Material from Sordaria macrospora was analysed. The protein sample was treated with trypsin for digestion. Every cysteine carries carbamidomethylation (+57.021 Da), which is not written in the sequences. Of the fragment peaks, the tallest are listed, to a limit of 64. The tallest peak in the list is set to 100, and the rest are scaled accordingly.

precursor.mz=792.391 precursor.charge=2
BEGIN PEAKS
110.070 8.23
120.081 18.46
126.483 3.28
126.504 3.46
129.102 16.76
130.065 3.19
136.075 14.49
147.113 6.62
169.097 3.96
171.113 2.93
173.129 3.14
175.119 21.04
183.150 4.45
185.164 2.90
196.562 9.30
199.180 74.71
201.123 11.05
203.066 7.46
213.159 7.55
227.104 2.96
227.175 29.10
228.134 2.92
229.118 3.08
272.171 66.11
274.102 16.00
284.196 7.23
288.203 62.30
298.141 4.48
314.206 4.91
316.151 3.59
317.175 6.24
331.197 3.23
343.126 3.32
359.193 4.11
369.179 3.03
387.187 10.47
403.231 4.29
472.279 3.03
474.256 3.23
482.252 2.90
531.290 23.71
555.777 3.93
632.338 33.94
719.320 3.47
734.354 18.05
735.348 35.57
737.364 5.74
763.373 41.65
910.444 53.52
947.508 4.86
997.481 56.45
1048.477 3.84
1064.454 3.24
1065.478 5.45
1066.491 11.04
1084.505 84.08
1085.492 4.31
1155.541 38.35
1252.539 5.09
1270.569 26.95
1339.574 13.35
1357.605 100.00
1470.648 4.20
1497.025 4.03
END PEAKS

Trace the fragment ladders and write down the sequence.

The precursor at m/z 792.391, charge 2+, has a neutral mass of 1582.767 Da.

y series, C-terminal residue first, counted from water plus a proton (19.018):
y1 175.119: +156.101 = R
y2 288.203: +113.084 = L/I
y3 403.231: +115.028 = D
y(n) 531.290: +128.059 = a gap that could be Q, or A + G
y(n) 632.338: +101.048 = T
y(n) 763.373: +131.035 = M
y(n) 910.444: +147.071 = F
y(n) 997.481: +87.037 = S
y(n) 1084.505: +87.024 = S
y(n) 1155.541: +71.036 = A
y(n) 1270.569: +115.028 = D
y(n) 1357.605: +87.036 = S
How far from the last y ion to MH+? 226.17 = tentatively L/I + L/I

The b series is read from the N-terminus and starts from a proton (1.007):
b2 227.175: +226.168 = tentatively L/I + L/I
b3 314.206: +87.031 = S

So far the sequence reads <gap 226.168>SDASSFMT<gap 128.059>DLR, with masses in place of the unread parts. Each L may be isoleucine.

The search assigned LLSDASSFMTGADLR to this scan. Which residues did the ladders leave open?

- LL: calculated 226.168, observed 226.168
- GA: calculated 128.059, observed 128.059
Total: 1582.766 Da calculated, 1582.767 Da from the precursor.

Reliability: confident
Assignments: imm. F (120.08) | internal LS-CO (173.13) | y1 (175.12) | a2 (199.18) | internal LS (201.12) | internal SD (203.07) | b2 (227.18) | internal DL (229.12) | internal SDA (274.10) | y2 (288.20) | internal LSD-H2O (298.14) | b3 (314.21) | internal LSD (316.15) | internal LSDA (387.19) | y3 (403.23) | b5-H2O (482.25) | y5 (531.29) | y6 (632.34) | y7 (763.37) | y8 (910.44) | y9 (997.48) | y10-H2O (1066.49) | y10 (1084.51) | y11 (1155.54) | y12-H2O (1252.54) | y12 (1270.57) | y13-H2O (1339.57) | y13 (1357.61)